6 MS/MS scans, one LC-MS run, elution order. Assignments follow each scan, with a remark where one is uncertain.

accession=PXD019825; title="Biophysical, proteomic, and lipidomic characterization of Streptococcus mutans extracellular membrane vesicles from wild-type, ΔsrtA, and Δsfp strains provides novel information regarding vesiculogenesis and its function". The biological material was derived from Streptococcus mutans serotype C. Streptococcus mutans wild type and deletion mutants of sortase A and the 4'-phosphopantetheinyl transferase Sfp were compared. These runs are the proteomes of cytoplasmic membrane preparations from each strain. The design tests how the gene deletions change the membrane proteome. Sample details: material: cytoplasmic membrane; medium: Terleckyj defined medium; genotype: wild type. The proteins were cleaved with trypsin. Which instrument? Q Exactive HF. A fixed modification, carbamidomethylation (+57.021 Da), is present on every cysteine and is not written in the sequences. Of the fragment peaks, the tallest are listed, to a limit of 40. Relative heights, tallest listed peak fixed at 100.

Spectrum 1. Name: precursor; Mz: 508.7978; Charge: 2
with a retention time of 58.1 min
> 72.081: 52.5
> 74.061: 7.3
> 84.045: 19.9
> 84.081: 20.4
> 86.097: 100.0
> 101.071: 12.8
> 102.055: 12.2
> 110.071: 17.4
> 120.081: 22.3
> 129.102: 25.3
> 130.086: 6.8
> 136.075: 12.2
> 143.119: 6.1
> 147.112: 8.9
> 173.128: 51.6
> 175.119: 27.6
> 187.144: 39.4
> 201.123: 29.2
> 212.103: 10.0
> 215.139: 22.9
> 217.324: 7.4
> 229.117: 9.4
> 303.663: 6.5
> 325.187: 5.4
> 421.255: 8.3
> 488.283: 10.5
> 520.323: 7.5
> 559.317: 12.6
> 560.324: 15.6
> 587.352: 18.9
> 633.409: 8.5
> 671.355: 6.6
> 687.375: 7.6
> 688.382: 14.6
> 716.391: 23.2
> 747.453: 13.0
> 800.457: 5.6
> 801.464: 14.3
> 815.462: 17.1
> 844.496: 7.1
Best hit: SLVEVALER at M+1, probability 0.90
Calculated mass: 1014.5710 Da; Protein: ATP synthase subunit delta (atpH, P95786); Protein's organism: Streptococcus mutans
Fragment matches:
175.119  y1 +R
488.283  y4 +ALE
587.352  y5 +V
716.391  y6 +E
815.462  y7 +V
201.123  b2 +SL
173.128  a2
229.117  int. VE
72.081  imm. V
84.045  imm. E-18
86.097  imm. L/I
102.055  imm. E
Probably mixed in: ATPNLVVFR, charge 2, m/z 508.80; its peaks: y3 421.255, y4 520.323, y5 633.409, y6 747.453

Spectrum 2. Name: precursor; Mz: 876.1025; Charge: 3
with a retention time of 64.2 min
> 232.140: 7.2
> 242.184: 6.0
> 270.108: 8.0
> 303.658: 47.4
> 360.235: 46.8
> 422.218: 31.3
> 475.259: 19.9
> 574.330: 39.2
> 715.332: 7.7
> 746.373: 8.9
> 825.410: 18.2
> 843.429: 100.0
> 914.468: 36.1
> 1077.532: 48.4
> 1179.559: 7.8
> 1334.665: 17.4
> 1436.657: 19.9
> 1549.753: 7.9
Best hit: IKVDDYQETSISGIYAPGDVN[+0.9840]GRK, probability 0.90
Calculated mass: 2625.2922 Da; Mass error: -2.5 ppm; Protein: Dihydrolipoyl dehydrogenase (lpdA, A0AAX1K1Q3); Protein's organism: Streptococcus mutans
Fragment matches:
360.235  y3 +GRK
475.259  y4 +N[+0.9840]
574.330  y5 +V
746.373  y7 +GD
843.429  y8 +P
422.218  y8^2
914.468  y9 +A
1077.532  y10 +Y
1334.665  y13 +SGI
242.184  b2 +IK
1179.559  b10
1549.753  b14
825.410  y8-18
270.108  int. PGD

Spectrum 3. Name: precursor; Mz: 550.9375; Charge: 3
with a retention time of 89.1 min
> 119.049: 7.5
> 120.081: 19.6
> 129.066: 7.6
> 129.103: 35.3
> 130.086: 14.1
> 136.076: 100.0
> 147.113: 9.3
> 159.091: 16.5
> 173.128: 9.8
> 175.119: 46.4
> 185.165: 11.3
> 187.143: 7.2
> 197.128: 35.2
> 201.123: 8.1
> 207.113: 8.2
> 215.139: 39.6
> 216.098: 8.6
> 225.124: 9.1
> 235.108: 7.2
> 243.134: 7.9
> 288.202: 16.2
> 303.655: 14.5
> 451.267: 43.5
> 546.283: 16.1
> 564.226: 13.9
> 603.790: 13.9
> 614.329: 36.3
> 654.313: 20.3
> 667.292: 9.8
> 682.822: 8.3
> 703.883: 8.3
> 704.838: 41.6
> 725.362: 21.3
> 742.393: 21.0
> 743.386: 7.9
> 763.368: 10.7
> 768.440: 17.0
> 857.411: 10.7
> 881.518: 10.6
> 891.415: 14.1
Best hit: ELTTDLVDQYYIR with a sodium ion in place of a proton (+21.982 Da); the site is not settled, probability 0.90
Protein: DEAD-box ATP-dependent RNA helicase CshA (cshA, A0AAX1K0W5); Protein's organism: Streptococcus mutans
Fragment matches:
175.119  y1 +R
288.202  y2 +I
451.267  y3 +Y
614.329  y4 +Y
742.393  y5 +Q
546.283  y8^2 +LVD[+21.9819]
603.790  y9^2 +D
654.313  y10^2 +T
704.838  y11^2 +T
243.134  b2 +EL
725.362  y5-17
225.124  b2-18
891.415  b8-18
215.139  a2
136.076  imm. Y

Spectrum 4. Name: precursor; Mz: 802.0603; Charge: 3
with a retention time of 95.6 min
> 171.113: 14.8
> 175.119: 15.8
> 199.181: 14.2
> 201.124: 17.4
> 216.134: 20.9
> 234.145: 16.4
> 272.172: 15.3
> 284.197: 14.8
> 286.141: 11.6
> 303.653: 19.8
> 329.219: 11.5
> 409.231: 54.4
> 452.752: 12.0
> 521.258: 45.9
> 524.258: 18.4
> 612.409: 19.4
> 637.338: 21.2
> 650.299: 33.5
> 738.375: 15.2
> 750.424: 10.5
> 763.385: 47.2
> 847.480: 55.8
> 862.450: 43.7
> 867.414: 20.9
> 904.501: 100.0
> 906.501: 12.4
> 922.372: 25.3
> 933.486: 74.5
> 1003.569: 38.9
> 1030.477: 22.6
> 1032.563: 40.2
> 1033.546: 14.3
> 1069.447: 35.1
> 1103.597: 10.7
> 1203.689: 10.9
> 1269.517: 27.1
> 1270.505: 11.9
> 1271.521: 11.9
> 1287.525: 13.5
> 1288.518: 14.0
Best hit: KYEQDEEFMSLVGPLIDHPR at M+1, probability 0.99
Calculated mass: 2402.1576 Da; Protein: HD domain-containing protein (IGS65_000170, A0AAX1K2F2); Protein's organism: Streptococcus mutans
Fragment matches:
175.119  y1 +R
272.172  y2 +P
409.231  y3 +H
524.258  y4 +D
637.338  y5 +I
750.424  y6 +L
847.480  y7 +P
904.501  y8 +G
452.752  y8^2
1003.569  y9 +V
1203.689  y11 +SL
922.372  b7
1069.447  b8 +F
1287.525  b10 +MS
1269.517  b10-18
1270.505  b10-17
201.124  int. SL
1288.518  b10 13C

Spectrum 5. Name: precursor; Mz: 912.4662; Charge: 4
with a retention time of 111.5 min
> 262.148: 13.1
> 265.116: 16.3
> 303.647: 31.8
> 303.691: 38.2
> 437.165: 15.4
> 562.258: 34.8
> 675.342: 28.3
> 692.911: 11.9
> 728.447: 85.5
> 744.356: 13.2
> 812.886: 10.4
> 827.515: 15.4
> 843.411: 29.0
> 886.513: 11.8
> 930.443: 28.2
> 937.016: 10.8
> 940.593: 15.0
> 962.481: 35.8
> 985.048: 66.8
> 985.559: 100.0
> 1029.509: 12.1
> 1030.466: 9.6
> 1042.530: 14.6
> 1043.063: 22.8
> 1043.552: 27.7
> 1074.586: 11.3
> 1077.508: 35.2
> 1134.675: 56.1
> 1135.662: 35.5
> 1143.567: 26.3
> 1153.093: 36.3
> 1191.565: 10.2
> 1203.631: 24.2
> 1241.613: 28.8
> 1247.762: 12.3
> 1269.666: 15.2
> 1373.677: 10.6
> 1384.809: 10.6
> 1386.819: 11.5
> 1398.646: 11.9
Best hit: KSLDDGQVSFYTGYDPTADSLHLGHLVPILVMR at M+2, probability 0.90
Calculated mass: 3643.8345 Da; Protein: Tyrosine--tRNA ligase (tyrS, Q8DS44); Protein's organism: Streptococcus mutans
Fragment matches:
728.447  y6
827.515  y7 +V
940.593  y8 +L
1134.675  y10 +GH
1247.762  y11 +L
1384.809  y12 +H
692.911  y12^2
985.048  y18^2
1029.509  y28^3
744.356  b7
843.411  b8 +V
930.443  b9 +S
1077.508  b10 +F
1398.646  b13 +YTG
437.165  int. TGYD

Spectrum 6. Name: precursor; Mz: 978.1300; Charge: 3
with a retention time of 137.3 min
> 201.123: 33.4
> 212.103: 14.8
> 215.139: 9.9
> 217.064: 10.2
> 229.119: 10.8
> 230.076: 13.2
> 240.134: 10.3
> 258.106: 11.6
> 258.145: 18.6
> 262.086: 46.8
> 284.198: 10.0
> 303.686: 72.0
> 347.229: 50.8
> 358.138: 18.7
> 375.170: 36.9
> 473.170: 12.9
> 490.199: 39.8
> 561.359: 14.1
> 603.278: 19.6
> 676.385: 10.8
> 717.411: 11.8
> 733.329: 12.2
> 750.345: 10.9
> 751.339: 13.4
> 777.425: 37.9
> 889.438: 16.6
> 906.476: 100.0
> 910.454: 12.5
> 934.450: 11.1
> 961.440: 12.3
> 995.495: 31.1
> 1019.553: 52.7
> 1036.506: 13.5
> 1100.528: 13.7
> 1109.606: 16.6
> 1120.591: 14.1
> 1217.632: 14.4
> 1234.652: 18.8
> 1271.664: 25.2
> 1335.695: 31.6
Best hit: M[+15.9949]NLDLFNDLFN[+0.9840]NETNTIETDTLSIK, probability 0.30 or M[+15.9949]NLDLFN[+0.9840]DLFNNETNTIETDTLSIK, probability 0.30 or M[+15.9949]NLDLFNDLFNN[+0.9840]ETNTIETDTLSIK, probability 0.25 or M[+15.9949]NLDLFNDLFNNETNTIETDTLSIK at M+1, probability 0.05
Protein: DUF3137 domain-containing protein (IGS65_007945, A0AAX1K1G5); Protein's organism: Streptococcus mutans
Fragment matches for the leading candidate:
347.229  y3 +SIK
561.359  y5 +TL
676.385  y6 +D
777.425  y7 +T
906.476  y8 +E
1019.553  y9 +I
1120.591  y10 +T
1234.652  y11 +N
1335.695  y12 +T
262.086  b2 +M[+15.9949]N
375.170  b3 +L
490.199  b4 +D
603.278  b5 +L
750.345  b6 +F
889.438  y8-17
1217.632  y11-17
358.138  b3-17
473.170  b4-17
733.329  b6-17
201.123  int. LS
215.139  int. TI
229.119  int. LD
230.076  int. ND